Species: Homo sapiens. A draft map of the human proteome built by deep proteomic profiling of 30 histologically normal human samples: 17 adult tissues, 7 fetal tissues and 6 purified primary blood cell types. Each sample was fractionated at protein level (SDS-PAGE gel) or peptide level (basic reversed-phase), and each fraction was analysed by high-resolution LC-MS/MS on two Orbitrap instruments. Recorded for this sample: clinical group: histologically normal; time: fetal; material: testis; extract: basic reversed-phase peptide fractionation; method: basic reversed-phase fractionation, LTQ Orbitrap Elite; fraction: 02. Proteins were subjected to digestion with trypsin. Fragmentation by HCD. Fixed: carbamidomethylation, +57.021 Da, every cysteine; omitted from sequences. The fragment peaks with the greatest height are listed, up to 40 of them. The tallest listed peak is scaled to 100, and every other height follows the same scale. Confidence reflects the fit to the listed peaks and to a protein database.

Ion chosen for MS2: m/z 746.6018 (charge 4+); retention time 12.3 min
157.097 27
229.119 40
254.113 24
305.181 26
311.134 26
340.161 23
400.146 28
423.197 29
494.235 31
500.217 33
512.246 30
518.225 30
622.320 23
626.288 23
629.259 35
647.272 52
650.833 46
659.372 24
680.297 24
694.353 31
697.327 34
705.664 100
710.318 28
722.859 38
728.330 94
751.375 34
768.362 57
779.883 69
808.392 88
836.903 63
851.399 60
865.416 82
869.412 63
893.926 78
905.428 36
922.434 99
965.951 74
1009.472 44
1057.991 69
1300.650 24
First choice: AGPNTAGGAATPSSGGGGGGGGSGGGAGGERPKEASK, 0.99
Mods: none
Precursor mass error: +0.2 ppm
Intensity explained: 75%
Marked peaks:
157.097 27 ?
229.119 40 ?
254.113 24 ?
305.181 26 y3+
311.134 26 ?
340.161 23 b4+
400.146 28 ?
423.197 29 b5-H2O+
494.235 31 b6-H2O+
500.217 33 ?
512.246 30 b6+
518.225 30 ?
622.320 23 y13++
626.288 23 b8+
629.259 35 ?
647.272 52 ?
650.833 46 y14++
659.372 24 y6+
680.297 24 b9-NH3+
694.353 31 y15++
697.327 34 b9+
705.664 100 y26+++
710.318 28 ?
722.859 38 y16++
728.330 94 ?
751.375 34 y17++
768.362 57 b10+
779.883 69 y18++
808.392 88 y19++
836.903 63 y20++
851.399 60 b11-H2O+
865.416 82 y21++
869.412 63 b11+
893.926 78 y22++
905.428 36 ?
922.434 99 y23++
965.951 74 y24++
1009.472 44 y25++
1057.991 69 y26++
1300.650 24 y14+